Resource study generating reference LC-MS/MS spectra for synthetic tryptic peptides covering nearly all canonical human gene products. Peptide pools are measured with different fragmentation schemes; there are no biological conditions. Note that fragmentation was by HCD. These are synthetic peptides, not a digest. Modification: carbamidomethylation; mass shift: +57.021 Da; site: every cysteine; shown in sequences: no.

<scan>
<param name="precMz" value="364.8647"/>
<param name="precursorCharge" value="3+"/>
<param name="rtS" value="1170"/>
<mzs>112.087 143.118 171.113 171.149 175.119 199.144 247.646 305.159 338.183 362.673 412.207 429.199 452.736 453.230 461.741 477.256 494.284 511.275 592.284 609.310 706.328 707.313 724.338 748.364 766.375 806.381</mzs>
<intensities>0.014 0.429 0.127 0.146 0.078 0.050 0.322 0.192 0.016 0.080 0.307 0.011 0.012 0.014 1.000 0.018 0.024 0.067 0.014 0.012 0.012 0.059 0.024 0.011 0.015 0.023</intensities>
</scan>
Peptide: AVVVDDYRR (0.99)
Elemental formula: C47H77N15O15
Precursor error: -0.1 ppm
Matched intensity: 99%
Precursor neutral mass: 1091.572 Da
Residues the ladder does not order: Y7-R8
Marked peaks: y1 +R 175.12; y3 +YR 494.28; y3++ 247.65; y4 +D 609.31; y4++ 305.16; y5 +D 724.34; y5++ 362.67; y6++ +V 412.21; y7++ +V 461.74; y8++ +V 511.28; b2 +AV 171.11; y3-NH3 477.26; y4-NH3 592.28; y5-H2O 706.33; y5-NH3 707.31; y6-NH3 806.38; y7-H2O++ 452.74; y7-NH3++ 453.23; a2 143.12; int. VV-CO 171.15; int. VV 199.14; int. VVDD 429.20; imm. R-NH3 112.09